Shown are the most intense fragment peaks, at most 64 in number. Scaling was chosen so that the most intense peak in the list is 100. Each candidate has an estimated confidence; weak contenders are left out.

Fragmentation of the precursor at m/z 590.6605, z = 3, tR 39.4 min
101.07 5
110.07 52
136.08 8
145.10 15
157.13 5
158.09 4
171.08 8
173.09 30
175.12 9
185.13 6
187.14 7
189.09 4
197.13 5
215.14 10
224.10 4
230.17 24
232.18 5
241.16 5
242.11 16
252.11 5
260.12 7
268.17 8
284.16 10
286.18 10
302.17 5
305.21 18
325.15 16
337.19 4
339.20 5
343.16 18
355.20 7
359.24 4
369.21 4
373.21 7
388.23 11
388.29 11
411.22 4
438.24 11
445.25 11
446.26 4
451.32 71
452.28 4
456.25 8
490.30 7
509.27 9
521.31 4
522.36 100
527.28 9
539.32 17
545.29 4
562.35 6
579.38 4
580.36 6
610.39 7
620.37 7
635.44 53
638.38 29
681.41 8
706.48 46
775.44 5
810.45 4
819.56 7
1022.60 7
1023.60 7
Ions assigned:
ion	m/z
y1 +K[TMTpro]	451.32
y2 +E	580.36
y3 +T	681.41
y4 +E	810.45
y8+++	411.22
b1 +[TMTpro]-F	452.28
b2 +S	539.32
b3 +V	638.38
b4 +H	775.44
b4++	388.23
b5++ +N	445.25
y2-H2O	562.35
b2-H2O	521.31
b3-H2O	620.37
a3	610.39
Imm-H	110.07
tag ion	305.21
Proposed peptide: [TMTpro]-FSVHNAETEK[TMTpro]
Confidence: almost certain
Mods: a TMTpro tag on the N-terminus and a TMTpro tag on K10 | Calculated monoisotopic mass: 1768.9605 Da | Backbone bonds with an ion: 9 of 9 | Observed mass: 1768.960 Da

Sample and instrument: The sample was obtained from Arabidopsis thaliana. Experimental condition: material: seedlings; medium: MS solid medium. Protein digestion was performed with trypsin. The instrument was Q Exactive HF, and the fragmentation method was HCD.